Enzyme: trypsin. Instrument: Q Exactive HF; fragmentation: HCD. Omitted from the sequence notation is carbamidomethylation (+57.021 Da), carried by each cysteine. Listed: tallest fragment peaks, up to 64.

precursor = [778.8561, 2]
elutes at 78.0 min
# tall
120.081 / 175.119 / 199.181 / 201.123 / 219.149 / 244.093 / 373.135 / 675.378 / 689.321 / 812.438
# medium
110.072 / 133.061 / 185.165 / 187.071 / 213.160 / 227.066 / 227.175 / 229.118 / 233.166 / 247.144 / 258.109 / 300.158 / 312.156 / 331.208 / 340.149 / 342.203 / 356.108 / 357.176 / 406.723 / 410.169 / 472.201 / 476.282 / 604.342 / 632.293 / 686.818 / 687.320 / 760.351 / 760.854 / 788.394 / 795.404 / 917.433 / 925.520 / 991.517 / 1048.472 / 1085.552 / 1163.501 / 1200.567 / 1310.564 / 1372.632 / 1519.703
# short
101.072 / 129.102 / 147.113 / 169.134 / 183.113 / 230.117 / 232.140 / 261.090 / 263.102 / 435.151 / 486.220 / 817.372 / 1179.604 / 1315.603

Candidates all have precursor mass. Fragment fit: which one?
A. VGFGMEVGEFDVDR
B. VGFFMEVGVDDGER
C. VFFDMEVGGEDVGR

C.

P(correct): 0.99
Fragment ions: 175.119 y1; 232.140 y2; 331.208 y3; 632.293 y6; 689.321 y7; 788.394 y8; 917.433 y9; 1048.472 y10; 1163.501 y11; 1310.564 y12; 247.144 b2; 219.149 a2; 244.093 internal GGE; 410.169 internal FFD; 120.081 Imm-F